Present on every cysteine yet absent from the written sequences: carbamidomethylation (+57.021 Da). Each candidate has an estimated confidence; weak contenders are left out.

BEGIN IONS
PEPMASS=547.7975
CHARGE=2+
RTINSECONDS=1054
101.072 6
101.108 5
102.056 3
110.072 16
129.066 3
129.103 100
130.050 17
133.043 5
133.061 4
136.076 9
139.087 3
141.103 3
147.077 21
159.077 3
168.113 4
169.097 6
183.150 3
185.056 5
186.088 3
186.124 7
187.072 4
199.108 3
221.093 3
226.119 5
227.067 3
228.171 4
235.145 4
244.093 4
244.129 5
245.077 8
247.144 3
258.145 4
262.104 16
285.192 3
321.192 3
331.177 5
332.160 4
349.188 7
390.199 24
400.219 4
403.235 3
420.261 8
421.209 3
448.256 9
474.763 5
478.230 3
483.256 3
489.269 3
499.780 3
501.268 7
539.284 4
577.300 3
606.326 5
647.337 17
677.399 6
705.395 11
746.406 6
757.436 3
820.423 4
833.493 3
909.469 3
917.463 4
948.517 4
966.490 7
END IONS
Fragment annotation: 147.077 y1, 262.104 y2, 390.199 y3, 489.269 y4, 647.337 y6, 746.406 y7, 909.469 y8, 966.490 y9, 186.124 b2, 349.188 b3, 448.256 b4, 606.326 b6, 705.395 b7, 833.493 b8, 948.517 b9, 474.763 b9++, 129.066 y1-H2O, 130.050 y1-NH3, 244.093 y2-H2O, 245.077 y2-NH3, 168.113 b2-H2O, 169.097 b2-NH3, 331.177 b3-H2O, 332.160 b3-NH3, 101.108 a1, 321.192 a3, 420.261 a4, 677.399 a7, 539.284 prec-NH3++, 159.077 internal-TG, 221.093 internal-GY, 228.171 internal-VK, 244.129 internal-KD, 258.145 internal-VTG, 285.192 internal-GVK, 400.219 internal-GVKD, 421.209 internal-GYVT, 101.072 Imm-Q, 136.076 Imm-Y
Assignment: KGYVTGVKDQ (almost certain, 99%)
Monoisotopic mass: 1093.5768 Da | Error: +3.4 ppm | Intensity explained: 57% | Bonds covered: 8 of 9

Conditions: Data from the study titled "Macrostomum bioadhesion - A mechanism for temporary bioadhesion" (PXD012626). The analysed material came from Macrostomum lignano. Sample conditions: strain: DV1; material: tail tissue; extract: deglycosylated. Digestion enzyme: Lys-N. Mass spectrometer: Q Exactive. Fragmentation method: HCD.